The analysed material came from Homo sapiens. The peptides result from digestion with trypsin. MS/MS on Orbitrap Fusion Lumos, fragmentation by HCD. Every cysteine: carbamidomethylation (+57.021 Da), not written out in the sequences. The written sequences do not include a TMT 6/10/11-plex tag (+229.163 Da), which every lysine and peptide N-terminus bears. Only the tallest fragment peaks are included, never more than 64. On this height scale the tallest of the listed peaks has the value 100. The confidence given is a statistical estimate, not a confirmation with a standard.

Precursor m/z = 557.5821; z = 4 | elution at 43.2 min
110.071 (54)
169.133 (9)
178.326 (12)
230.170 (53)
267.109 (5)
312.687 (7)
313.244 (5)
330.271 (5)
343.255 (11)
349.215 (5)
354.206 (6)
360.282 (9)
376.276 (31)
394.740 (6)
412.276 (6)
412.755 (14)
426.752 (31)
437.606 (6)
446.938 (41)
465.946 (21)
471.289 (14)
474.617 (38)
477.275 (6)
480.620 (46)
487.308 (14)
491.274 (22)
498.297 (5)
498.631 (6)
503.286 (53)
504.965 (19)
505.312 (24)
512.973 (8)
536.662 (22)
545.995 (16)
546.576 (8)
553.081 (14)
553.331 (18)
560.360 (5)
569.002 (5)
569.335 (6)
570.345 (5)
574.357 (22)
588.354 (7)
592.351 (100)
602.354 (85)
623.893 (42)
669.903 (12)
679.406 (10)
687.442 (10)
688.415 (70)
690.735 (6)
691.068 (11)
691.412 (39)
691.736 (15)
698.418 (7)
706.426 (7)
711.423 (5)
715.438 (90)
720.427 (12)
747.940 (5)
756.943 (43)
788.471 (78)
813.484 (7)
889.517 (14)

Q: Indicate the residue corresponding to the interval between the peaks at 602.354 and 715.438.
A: Observed difference: 113.084. Matching residue: leucine or isoleucine (L/I). Residue mass: 113.084.

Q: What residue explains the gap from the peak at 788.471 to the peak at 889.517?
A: Delta = 101.046; match: threonine (T) (residue mass 101.048).

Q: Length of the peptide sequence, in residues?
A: It has 13 residues.

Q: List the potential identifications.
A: LCVLHEKTPVSEK
Reliability: very high
Other possibilities: none

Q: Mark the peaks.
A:
  110.071 imm H
  230.170 cleaved tag
  267.109 int. HE
  343.255 b1
  376.276 y1
  394.740 y5 2+
  426.752 b5 2+
  446.938 b7 3+
  480.620 b8 3+
  487.308 y2-H2O
  491.274 b6 2+
  503.286 b2
  504.965 y9 3+
  512.973 b9 3+
  545.995 b10 3+
  553.081 precursor-H2O 4+
  553.331 precursor-NH3 4+
  570.345 int. EKT-H2O
  574.357 a3
  588.354 int. EKT
  592.351 y3
  602.354 b3
  623.893 y7 2+
  669.903 b7 2+
  679.406 y8-H2O 2+
  687.442 a4
  688.415 y8 2+
  711.423 b8-H2O 2+
  715.438 b4
  720.427 b8 2+
  747.940 y9-H2O 2+
  756.943 y9 2+
  788.471 y5
  813.484 y10 2+
  889.517 y6

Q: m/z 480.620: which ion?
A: m/z 480.620, ion b8 3+, the first 8 residues (LCVLHEKT), charge 3+.

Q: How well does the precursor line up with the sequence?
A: That is an error of -1.0 ppm, since the calculated m/z is 557.5826.

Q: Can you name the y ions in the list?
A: y1, y3, y5, y6, y7, y8, y9 and y10.